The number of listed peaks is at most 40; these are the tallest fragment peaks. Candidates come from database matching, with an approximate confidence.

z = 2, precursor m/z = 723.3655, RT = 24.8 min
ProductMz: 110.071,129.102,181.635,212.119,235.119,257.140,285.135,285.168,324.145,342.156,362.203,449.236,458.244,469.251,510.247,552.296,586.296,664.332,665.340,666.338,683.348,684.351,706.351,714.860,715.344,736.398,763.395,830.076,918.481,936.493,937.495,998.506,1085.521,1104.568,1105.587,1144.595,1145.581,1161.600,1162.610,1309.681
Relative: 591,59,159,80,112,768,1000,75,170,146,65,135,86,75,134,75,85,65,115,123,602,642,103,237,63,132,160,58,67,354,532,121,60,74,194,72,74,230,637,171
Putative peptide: HFGPAPGVPHSNTK
Confidence: 99%
Modified residues: none | Chemical formula: C65H96N20O18 | Calculated mass: 1444.7211 Da | Precursor mass error: -3.2 ppm | Bonds covered: 7 of 13 | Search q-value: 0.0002 | Neutral mass: 1444.716 Da | Residues whose order the peaks leave open: H1-F2, P4-A5, P6-V8, N12-K14
Fragment assignments:
m/z 285.135: b2
m/z 257.140: a2
m/z 683.348: y6
m/z 110.071: imm. H
m/z 936.493: y9
m/z 714.860: parent-NH3^2
m/z 1161.600: y12
m/z 324.145: b3-H2O
m/z 763.395: b8
m/z 342.156: b3
m/z 449.236: y4
m/z 510.247: b5
m/z 665.340: y6-H2O
m/z 235.119: int(PH)
m/z 586.296: y5
m/z 918.481: y9-H2O
m/z 362.203: y3
m/z 129.102: y1-H2O

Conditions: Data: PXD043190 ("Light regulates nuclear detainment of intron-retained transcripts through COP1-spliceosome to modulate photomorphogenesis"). The sample originates from Arabidopsis thaliana. The sample: genotype: DCS2 overexpression (YFP tag); treatment: immunoprecipitation bait DCS2 (YFP tag). Proteolytic enzyme: trypsin. Acquired on Orbitrap Fusion with HCD.